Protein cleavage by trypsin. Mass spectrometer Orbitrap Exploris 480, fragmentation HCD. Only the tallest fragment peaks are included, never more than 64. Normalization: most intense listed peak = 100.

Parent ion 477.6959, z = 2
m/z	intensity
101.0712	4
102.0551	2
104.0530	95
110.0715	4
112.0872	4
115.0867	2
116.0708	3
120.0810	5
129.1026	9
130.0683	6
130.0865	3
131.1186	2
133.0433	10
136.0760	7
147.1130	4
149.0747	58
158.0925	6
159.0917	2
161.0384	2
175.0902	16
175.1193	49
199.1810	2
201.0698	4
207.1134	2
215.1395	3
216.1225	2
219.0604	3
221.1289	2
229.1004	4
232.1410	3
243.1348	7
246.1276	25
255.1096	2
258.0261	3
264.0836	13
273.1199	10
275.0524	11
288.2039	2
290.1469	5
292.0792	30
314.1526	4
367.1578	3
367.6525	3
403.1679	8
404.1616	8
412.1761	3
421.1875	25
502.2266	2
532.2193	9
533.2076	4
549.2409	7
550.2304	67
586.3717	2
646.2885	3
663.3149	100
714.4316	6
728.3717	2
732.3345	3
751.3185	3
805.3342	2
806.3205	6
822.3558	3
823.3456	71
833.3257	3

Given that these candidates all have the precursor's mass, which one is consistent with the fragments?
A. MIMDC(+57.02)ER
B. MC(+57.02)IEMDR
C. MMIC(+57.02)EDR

Answer: B
Matched fragment ions of the b and y series: 3 for A, 8 for B and 4 for C.

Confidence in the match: confident
Peak annotations: immonium E at 102.06, immonium M at 104.05, immonium R-NH3 at 112.09, immonium C(cam) at 133.04, y(1)-NH3 at 158.09, y(1) at 175.12, int. IE-CO at 215.14, int. IE at 243.13, a(2) at 264.08, y(2)-NH3 at 273.12, y(2) at 290.15, b(2) at 292.08, int. C(+57.02)IE at 403.17, y(3)-NH3 at 404.16, y(6)^2 at 412.18, y(3) at 421.19, y(4)-H2O at 532.22, y(4)-NH3 at 533.21, y(4) at 550.23, y(5)-NH3 at 646.29, y(5) at 663.31, y(6)-H2O at 805.33, y(6)-NH3 at 806.32, y(6) at 823.35